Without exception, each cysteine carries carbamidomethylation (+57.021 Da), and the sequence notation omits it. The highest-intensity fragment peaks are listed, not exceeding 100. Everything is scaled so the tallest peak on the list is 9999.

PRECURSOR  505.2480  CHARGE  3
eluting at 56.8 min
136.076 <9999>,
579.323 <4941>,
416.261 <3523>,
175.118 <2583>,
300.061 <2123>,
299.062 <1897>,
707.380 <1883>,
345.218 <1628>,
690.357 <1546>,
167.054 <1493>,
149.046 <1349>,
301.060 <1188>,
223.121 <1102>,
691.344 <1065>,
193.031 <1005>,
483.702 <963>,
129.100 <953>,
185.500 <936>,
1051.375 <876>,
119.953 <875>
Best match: ISENEAYQYAAVR
ID confidence: 0.90
Alternative assignments: none close
Elemental formula: C66H100N18O23
Calculated monoisotopic mass: 1512.7209 Da
Precursor error: +0.9 ppm
Share of listed intensity explained: 58%
Backbone bonds with an ion: 4 of 12
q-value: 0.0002
Observed mass: 1512.722 Da
Order taken from the database: I1-Y7, A10-V12
Marked peaks: 136.076 immonium Y, 579.323 y5, 416.261 y4, 175.118 y1, 707.380 y6, 690.357 y6-17

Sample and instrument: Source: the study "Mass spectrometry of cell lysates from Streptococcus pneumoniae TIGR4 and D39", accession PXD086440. The study's record names Streptococcus pneumoniae TIGR4 and Streptococcus pneumoniae D39. The sample: strain: TIGR4; genotype: wild type; material: cell lysate; extract: size-exclusion fractions 4-5, >10 kDa, SDS-PAGE band. Digestion protease: trypsin. The mass spectrometer used for acquisition was Q Exactive HF.